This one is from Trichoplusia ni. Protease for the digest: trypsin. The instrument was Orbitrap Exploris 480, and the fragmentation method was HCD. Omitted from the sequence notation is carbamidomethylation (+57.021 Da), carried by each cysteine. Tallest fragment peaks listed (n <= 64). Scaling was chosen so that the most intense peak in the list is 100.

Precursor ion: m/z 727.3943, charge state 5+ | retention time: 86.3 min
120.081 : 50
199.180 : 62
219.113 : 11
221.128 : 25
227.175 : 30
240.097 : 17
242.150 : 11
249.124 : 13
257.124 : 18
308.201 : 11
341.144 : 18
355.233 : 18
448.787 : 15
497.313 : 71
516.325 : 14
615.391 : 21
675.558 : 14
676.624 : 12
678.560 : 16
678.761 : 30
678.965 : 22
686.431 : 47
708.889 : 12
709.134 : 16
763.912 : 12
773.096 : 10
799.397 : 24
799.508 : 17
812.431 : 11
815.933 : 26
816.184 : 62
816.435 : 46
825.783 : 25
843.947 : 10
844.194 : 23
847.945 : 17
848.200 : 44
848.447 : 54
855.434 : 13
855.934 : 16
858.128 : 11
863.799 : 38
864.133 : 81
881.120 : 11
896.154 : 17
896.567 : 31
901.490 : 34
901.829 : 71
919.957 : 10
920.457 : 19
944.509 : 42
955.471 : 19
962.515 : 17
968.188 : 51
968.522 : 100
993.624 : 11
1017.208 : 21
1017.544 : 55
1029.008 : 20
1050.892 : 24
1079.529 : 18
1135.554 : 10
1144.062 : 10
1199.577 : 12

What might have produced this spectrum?
LLQQTFAELNSAFAGQNRRAHSAQPPLAVNRVK
Reliability: 0.99

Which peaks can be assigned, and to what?
516.325 [y4]; 615.391 [y5]; 308.201 [y5^2+]; 686.431 [y6]; 799.508 [y7]; 896.567 [y8]; 448.787 [y8^2+]; 993.624 [y9]; 497.313 [y9^2+]; 773.096 [y21^3+]; 825.783 [y23^3+]; 863.799 [y24^3+]; 901.490 [y25^3+]; 944.509 [y26^3+]; 968.188 [y27^3+]; 1017.208 [y28^3+]; 1050.892 [y29^3+]; 227.175 [b2]; 355.233 [b3]; 199.180 [a2]; 257.124 [int. AGQ]; 120.081 [F immonium]; 864.133 [y24^3+ isotope]; 901.829 [y25^3+ isotope]; 968.522 [y27^3+ isotope]; 1017.544 [y28^3+ isotope]

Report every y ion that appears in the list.
y4, y5, y6, y7, y8, y9, y21, y23, y24, y25, y26, y27, y28 and y29.